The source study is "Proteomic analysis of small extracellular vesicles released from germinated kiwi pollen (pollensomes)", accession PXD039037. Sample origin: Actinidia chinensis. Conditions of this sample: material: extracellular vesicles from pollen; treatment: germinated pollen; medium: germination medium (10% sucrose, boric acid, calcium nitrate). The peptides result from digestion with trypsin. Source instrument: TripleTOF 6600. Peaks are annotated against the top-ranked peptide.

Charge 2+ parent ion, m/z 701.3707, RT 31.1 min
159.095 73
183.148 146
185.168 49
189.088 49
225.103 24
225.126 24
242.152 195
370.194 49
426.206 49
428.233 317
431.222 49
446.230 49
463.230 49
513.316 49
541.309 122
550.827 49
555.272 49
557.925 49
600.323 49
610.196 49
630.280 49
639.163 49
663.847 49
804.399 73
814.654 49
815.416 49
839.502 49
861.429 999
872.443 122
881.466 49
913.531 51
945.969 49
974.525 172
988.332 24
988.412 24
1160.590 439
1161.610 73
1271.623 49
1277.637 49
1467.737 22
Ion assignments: imm(W) at 159.095; TS internal at 189.088; b2-NH3 at 225.126; b2 at 242.152; b3 at 428.233; y9++ at 431.222; b4 at 541.309; y9 at 861.429; y10 at 974.525; y11 at 1160.590; y12-NH3 at 1271.623
Peptide candidates:
#1 IQWIPDGTTSGVK: very likely
Mods: none
Precursor error: -2.2 ppm
Cleavages seen: 3 of 12
Source protein: Syntaxin-71 like (CEY00_Acc30178, A0A2R6PF15)
Taxon: Actinidia chinensis